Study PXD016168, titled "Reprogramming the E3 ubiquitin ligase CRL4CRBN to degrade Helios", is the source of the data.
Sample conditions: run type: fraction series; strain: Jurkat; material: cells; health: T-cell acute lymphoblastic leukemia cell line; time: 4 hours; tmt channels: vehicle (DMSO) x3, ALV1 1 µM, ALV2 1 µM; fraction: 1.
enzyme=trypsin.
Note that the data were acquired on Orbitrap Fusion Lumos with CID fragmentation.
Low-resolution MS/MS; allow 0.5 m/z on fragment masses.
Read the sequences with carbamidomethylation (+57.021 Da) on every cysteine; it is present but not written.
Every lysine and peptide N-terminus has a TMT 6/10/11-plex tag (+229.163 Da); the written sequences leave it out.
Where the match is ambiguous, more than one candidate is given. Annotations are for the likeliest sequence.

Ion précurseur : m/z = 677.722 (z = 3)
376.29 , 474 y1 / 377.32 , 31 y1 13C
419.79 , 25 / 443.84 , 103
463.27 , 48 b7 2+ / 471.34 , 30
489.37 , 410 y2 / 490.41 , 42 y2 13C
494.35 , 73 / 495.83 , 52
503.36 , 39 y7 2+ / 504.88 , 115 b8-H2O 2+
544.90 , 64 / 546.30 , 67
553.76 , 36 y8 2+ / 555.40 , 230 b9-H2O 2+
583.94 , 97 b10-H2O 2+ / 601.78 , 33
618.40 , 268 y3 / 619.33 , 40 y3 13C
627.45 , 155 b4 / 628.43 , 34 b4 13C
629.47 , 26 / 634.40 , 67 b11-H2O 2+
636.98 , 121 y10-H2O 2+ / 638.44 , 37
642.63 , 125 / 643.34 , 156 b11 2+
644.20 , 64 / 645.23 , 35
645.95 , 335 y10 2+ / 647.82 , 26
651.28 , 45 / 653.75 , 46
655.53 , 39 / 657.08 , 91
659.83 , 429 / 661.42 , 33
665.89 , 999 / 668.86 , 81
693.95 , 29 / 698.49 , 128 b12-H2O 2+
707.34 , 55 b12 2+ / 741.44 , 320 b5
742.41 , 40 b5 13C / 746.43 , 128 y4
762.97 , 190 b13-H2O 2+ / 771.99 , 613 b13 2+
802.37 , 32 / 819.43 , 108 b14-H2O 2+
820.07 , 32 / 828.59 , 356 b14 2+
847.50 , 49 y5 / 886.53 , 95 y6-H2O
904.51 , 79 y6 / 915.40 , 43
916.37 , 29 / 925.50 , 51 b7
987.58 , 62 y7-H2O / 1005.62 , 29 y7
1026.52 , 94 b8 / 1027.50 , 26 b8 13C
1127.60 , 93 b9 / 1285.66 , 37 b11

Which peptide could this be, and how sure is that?
QLGVNPSTTGTQELK
Match probability: 99%

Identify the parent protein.
Bifunctional polynucleotide phosphatase/kinase (PNKP, Q96T60), residues 66 to 80.